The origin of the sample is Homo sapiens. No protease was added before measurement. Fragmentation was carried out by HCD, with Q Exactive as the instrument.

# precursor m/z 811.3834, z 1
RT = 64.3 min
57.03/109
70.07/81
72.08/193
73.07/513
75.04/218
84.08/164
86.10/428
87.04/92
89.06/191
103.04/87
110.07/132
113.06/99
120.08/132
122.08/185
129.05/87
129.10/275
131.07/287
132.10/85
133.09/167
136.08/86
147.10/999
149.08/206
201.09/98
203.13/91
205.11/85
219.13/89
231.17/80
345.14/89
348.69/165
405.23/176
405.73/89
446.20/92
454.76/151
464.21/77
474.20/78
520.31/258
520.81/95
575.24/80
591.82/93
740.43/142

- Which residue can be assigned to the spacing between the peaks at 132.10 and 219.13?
  For a gap of 87.03, the match is serine (S), with residue mass 87.03.

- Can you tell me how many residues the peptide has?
  It contains 8 residues.

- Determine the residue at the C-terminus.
  Residue: leucine or isoleucine (L/I).

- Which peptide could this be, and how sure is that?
  AEGSFTSL
Posterior probability: 0.98

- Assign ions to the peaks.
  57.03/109 none
70.07/81 none
72.08/193 none
73.07/513 none
75.04/218 none
84.08/164 none
86.10/428 imm(L/I)
87.04/92 none
89.06/191 none
103.04/87 none
110.07/132 none
113.06/99 none
120.08/132 imm(F)
122.08/185 none
129.05/87 none
129.10/275 none
131.07/287 none
132.10/85 y1
133.09/167 none
136.08/86 none
147.10/999 none
149.08/206 none
201.09/98 b2
203.13/91 none
205.11/85 none
219.13/89 y2
231.17/80 none
345.14/89 b4
348.69/165 none
405.23/176 none
405.73/89 none
446.20/92 none
454.76/151 none
464.21/77 none
474.20/78 b5-18
520.31/258 none
520.81/95 none
575.24/80 b6-18
591.82/93 none
740.43/142 none

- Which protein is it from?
  Dual E2 ubiquitin-conjugating enzyme/E3 ubiquitin-protein ligase BIRC6 (BIRC6, Q9NR09), residues 1550 to 1557.